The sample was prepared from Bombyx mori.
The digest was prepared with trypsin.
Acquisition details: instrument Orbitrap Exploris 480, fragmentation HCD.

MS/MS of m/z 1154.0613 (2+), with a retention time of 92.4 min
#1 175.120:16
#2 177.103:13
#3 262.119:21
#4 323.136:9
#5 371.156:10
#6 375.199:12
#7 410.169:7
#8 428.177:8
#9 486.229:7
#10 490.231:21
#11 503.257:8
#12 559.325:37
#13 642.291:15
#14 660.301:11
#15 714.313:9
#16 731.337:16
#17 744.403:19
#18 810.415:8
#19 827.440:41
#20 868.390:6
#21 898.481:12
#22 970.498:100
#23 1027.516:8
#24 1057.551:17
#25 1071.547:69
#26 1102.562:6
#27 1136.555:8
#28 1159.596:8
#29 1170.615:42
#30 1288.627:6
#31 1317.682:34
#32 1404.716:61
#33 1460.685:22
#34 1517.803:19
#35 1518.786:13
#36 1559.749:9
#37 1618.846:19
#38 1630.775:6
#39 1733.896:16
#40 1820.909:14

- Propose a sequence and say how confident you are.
  FNGPASDTLSFVTPEGQPSTVR 0.90

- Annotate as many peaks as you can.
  {"175.120": "y1", "262.119": "b2", "371.156": "int PASD", "559.325": "y5", "744.403": "y7", "970.498": "y9", "1071.547": "y10", "1170.615": "y11", "1317.682": "y12", "1404.716": "y13", "1517.803": "y14", "1618.846": "y15", "1820.909": "y17"}

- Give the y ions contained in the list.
  y1, y5, y7, y9, y10, y11, y12, y13, y14, y15 and y17.